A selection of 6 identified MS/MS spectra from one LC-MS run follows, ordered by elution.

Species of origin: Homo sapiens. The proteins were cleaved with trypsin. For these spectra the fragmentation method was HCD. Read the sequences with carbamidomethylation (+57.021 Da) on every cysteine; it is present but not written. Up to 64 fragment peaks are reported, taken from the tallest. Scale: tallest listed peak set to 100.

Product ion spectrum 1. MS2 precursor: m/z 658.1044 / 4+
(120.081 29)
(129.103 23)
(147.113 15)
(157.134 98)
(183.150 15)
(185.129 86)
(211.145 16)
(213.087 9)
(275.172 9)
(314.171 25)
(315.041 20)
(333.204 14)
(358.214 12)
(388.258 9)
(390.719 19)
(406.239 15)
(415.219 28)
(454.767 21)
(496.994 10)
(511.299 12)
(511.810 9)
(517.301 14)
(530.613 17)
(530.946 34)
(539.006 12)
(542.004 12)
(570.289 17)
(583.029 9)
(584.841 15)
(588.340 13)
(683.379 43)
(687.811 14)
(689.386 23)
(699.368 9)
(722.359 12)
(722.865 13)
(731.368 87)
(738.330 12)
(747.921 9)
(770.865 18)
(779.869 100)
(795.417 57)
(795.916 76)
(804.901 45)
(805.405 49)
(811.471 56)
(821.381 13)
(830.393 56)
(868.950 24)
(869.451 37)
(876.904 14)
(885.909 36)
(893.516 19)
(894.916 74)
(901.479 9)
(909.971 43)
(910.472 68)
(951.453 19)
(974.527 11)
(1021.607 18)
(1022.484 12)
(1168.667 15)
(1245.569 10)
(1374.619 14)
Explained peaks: 147.113 = y1 | 275.172 = y2 | 388.258 = y3 | 517.301 = y4 | 588.340 = y5 | 689.386 = y6 | 951.453 = y8 | 1022.484 = y9 | 731.368 = y14^2 | 804.901 = y15^2 | 909.971 = y17^2 | 811.471 = b8 | 406.239 = b8^2 | 454.767 = b9^2 | 1021.607 = b10 | 511.299 = b10^2 | 1168.667 = b11 | 584.841 = b11^2 | 747.921 = b15^2 | 129.103 = y1-H2O | 699.368 = y14-CH4SO^2 | 722.359 = y14-H2O^2 | 722.865 = y14-NH3^2 | 211.145 = b4-NH3^2 | 333.204 = b7-H2O^2 | 314.171 = internal AEL | 358.214 = internal PLF | 415.219 = internal TAEL | 570.289 = internal PVSSAQ | 120.081 = immonium F | 805.405 = y15^2 13C | 910.472 = y17^2 13C
Peptide: KLPVSSAQPLFPTAGLADM[Oxidation]TAELQK
Confidence: near certain
Not ruled out: nothing close
Modified residues: oxidation on M19; Monoisotopic mass: 2628.3833 Da; Matched intensity: 44%

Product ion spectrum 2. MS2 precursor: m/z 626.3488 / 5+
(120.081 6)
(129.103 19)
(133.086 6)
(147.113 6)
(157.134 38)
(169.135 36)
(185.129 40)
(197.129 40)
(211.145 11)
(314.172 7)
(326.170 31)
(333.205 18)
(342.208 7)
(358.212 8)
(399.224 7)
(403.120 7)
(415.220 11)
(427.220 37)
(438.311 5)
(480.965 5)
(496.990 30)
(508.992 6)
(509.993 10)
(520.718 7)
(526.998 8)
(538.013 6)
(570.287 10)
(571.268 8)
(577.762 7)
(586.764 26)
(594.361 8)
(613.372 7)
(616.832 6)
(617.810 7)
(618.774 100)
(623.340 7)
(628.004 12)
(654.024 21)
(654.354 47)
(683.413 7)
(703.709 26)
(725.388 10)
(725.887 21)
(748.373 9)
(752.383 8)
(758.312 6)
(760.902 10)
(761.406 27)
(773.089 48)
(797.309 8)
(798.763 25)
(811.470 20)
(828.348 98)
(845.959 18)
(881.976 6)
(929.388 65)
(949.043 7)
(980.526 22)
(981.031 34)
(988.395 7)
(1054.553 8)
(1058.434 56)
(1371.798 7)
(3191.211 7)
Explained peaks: 147.113 = y1 | 594.361 = y10^2 | 725.388 = y12^2 | 760.902 = y13^2 | 845.959 = y15^2 | 980.526 = y18^2 | 654.024 = y18^3 | 773.089 = y21^3 | 438.311 = b4 | 683.413 = b7 | 342.208 = b7^2 | 811.470 = b8 | 129.103 = y1-H2O | 752.383 = y13-NH3^2 | 211.145 = b4-NH3^2 | 333.205 = b7-H2O^2 | 120.081 = immonium F | 654.354 = y18^3 13C | 981.031 = y18^2 13C
Peptide: KLPVSSAQPLFPTAGLADM[Oxidation]TAELQKKLEK
Confidence: very likely
Not ruled out: nothing close
Modified residues: oxidation on M19; Monoisotopic mass: 3126.6999 Da; Matched intensity: 26%

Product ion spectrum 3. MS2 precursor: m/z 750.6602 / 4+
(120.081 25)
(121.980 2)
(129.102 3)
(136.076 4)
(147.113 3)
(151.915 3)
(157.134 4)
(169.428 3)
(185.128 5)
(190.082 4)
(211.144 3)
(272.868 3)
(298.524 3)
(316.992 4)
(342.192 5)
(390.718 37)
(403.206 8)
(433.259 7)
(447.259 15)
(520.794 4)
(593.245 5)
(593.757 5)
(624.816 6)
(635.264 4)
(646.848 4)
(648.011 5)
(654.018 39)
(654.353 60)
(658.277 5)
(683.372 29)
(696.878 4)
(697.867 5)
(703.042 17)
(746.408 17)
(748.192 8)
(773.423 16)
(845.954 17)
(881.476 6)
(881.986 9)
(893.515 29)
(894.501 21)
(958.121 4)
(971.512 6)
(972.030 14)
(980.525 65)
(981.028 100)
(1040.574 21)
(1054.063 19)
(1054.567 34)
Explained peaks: 147.113 = y1 | 845.954 = y15^2 | 881.476 = y16^2 | 980.525 = y18^2 | 654.018 = y18^3 | 1054.063 = y19^2 | 703.042 = y19^3 | 211.144 = b2 | 683.372 = b7 | 893.515 = b9 | 1040.574 = b10 | 129.102 = y1-H2O | 971.512 = y18-H2O^2 | 746.408 = precursor-NH3^4 | 157.134 = internal LA-CO | 185.128 = internal LA | 120.081 = immonium F | 654.353 = y18^3 13C | 981.028 = y18^2 13C | 1054.567 = y19^2 13C
Peptide: LPVSSAQPLFPTAGLADM[Oxidation]TAELQKKLEK
Confidence: very likely
Not ruled out: nothing close
Modified residues: oxidation on M18; Monoisotopic mass: 2998.6049 Da; Matched intensity: 70%

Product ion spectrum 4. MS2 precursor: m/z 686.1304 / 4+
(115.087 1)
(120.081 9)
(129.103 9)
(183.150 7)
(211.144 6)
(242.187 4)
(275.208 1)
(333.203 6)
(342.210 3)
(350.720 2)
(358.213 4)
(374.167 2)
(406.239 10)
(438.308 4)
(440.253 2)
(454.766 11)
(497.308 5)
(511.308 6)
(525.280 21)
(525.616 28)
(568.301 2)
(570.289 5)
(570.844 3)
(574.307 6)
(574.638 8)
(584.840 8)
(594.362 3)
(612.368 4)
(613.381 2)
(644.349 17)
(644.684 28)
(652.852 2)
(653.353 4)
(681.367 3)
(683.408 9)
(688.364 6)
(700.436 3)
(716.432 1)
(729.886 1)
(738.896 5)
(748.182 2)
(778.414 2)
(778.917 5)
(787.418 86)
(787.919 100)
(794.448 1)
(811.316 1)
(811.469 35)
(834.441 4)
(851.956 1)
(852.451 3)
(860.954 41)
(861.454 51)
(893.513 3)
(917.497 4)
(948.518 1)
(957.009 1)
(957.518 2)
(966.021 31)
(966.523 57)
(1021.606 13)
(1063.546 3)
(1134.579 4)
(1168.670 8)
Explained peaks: 275.208 = y2 | 716.432 = y6 | 948.518 = y8 | 1063.546 = y9 | 1134.579 = y10 | 652.852 = y12^2 | 688.364 = y13^2 | 738.896 = y14^2 | 787.418 = y15^2 | 525.280 = y15^3 | 860.954 = y16^2 | 574.307 = y16^3 | 917.497 = y17^2 | 966.021 = y18^2 | 644.349 = y18^3 | 242.187 = b2 | 438.308 = b4 | 612.368 = b6 | 683.408 = b7 | 342.210 = b7^2 | 811.469 = b8 | 406.239 = b8^2 | 454.766 = b9^2 | 1021.606 = b10 | 511.308 = b10^2 | 1168.670 = b11 | 584.840 = b11^2 | 129.103 = y1-H2O | 729.886 = y14-H2O^2 | 778.414 = y15-H2O^2 | 851.956 = y16-H2O^2 | 852.451 = y16-NH3^2 | 957.009 = y18-H2O^2 | 957.518 = y18-NH3^2 | 211.144 = b4-NH3^2 | 594.362 = b6-H2O | 333.203 = b7-H2O^2 | 794.448 = b8-NH3 | 358.213 = internal PLF | 374.167 = internal SSAQ | 440.253 = internal PTAGL | 570.289 = internal PVSSAQ | 120.081 = immonium F | 525.616 = y15^3 13C | 574.638 = y16^3 13C | 644.684 = y18^3 13C | 653.353 = y12^2 13C | 787.919 = y15^2 13C | 861.454 = y16^2 13C | 966.523 = y18^2 13C
Peptide: KLPVSSAQPLFPTAGLADMTAELQKK
Confidence: near certain
Not ruled out: nothing close
Modified residues: none; Monoisotopic mass: 2740.4833 Da; Matched intensity: 94%

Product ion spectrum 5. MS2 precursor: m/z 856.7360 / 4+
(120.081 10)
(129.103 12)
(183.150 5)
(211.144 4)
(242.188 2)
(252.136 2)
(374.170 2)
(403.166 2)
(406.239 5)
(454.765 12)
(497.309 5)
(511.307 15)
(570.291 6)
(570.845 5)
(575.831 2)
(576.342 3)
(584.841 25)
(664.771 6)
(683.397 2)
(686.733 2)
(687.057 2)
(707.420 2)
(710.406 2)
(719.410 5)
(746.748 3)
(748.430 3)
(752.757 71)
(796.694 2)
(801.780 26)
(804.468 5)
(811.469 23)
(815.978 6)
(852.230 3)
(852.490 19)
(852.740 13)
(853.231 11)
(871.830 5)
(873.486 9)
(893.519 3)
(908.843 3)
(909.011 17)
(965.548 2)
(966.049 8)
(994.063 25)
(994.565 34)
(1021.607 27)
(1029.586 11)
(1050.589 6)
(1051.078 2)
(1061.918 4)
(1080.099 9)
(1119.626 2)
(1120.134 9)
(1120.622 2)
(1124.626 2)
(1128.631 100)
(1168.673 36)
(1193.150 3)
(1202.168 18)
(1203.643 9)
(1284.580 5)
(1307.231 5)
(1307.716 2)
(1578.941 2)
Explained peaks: 815.978 = y13^2 | 873.486 = y14^2 | 909.011 = y15^2 | 965.548 = y16^2 | 994.063 = y17^2 | 1029.586 = y18^2 | 1080.099 = y19^2 | 1128.631 = y20^2 | 752.757 = y20^3 | 1202.168 = y21^2 | 801.780 = y21^3 | 1307.231 = y23^2 | 871.830 = y23^3 | 242.188 = b2 | 811.469 = b8 | 406.239 = b8^2 | 454.765 = b9^2 | 1021.607 = b10 | 511.307 = b10^2 | 1168.673 = b11 | 584.841 = b11^2 | 719.410 = b14^2 | 804.468 = b16^2 | 1119.626 = y20-H2O^2 | 1193.150 = y21-H2O^2 | 211.144 = b4-NH3^2 | 575.831 = b11-H2O^2 | 710.406 = b14-H2O^2 | 852.230 = precursor-H2O^4 | 374.170 = internal SSAQ | 570.291 = internal PVSSAQ | 120.081 = immonium F | 994.565 = y17^2 13C
Peptide: KLPVSSAQPLFPTAGLADMTAELQKKLEKRR
Confidence: very likely
Not ruled out: nothing close
Modified residues: none; Monoisotopic mass: 3422.9072 Da; Matched intensity: 77%

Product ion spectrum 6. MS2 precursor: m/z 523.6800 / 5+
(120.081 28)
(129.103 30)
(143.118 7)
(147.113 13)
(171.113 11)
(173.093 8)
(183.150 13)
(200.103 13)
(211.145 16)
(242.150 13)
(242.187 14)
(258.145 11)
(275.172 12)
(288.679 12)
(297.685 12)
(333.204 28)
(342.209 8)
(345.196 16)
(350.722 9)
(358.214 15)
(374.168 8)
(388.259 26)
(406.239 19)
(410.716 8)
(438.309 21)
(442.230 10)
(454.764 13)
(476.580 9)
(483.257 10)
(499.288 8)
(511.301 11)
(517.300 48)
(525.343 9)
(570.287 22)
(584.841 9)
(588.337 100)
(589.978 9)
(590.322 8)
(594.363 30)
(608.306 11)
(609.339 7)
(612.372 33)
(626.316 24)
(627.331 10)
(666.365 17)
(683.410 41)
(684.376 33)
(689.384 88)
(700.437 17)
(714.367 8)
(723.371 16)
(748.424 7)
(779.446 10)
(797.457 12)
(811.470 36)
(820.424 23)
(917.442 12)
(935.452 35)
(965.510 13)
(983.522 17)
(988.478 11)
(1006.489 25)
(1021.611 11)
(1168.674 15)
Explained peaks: 147.113 = y1 | 275.172 = y2 | 388.259 = y3 | 517.300 = y4 | 588.337 = y5 | 689.384 = y6 | 345.196 = y6^2 | 820.424 = y7 | 410.716 = y7^2 | 935.452 = y8 | 1006.489 = y9 | 723.371 = y14^2 | 242.187 = b2 | 438.309 = b4 | 525.343 = b5 | 612.372 = b6 | 683.410 = b7 | 342.209 = b7^2 | 811.470 = b8 | 406.239 = b8^2 | 454.764 = b9^2 | 1021.611 = b10 | 1168.674 = b11 | 584.841 = b11^2 | 129.103 = y1-H2O | 258.145 = y2-NH3 | 499.288 = y4-H2O | 917.442 = y8-H2O | 988.478 = y9-H2O | 714.367 = y14-H2O^2 | 211.145 = b4-NH3^2 | 594.363 = b6-H2O | 297.685 = b6-H2O^2 | 333.204 = b7-H2O^2 | 143.118 = internal GL-CO | 171.113 = internal GL | 173.093 = internal TA | 200.103 = internal AQ | 242.150 = internal LQ | 358.214 = internal PLF | 374.168 = internal SSAQ | 442.230 = internal AELQ | 570.287 = internal PVSSAQ | 120.081 = immonium F
Peptide: KLPVSSAQPLFPTAGLADMTAELQK via the M+1 peak
Confidence: very likely
Not ruled out: nothing close
Modified residues: none; Monoisotopic mass: 2612.3884 Da; Matched intensity: 78%